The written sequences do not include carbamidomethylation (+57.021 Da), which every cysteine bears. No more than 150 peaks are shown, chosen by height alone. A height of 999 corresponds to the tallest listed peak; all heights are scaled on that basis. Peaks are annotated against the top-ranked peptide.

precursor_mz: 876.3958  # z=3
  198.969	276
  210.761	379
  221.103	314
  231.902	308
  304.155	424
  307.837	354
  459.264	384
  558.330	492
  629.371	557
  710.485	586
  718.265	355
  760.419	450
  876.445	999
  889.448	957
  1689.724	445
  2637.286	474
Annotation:
y(3) 459.26
y(4) 558.33
y(5) 629.37
y(6) 760.42
y(7) 889.45
Top candidate: LRGDDEEGECSIDYVEMAVNK(+42.01)R 0.60
Precursor neutral mass: 2626.166 Da

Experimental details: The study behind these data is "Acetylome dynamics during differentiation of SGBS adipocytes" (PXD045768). Organism(s): Homo sapiens. Sample details: strain: SGBS; material: differentiating adipocytes (cells); treatment: adipogenic differentiation; extract: acetyl-lysine immunoaffinity enriched peptides. Digest: trypsin. Tandem mass spectra were obtained on Q Exactive HF.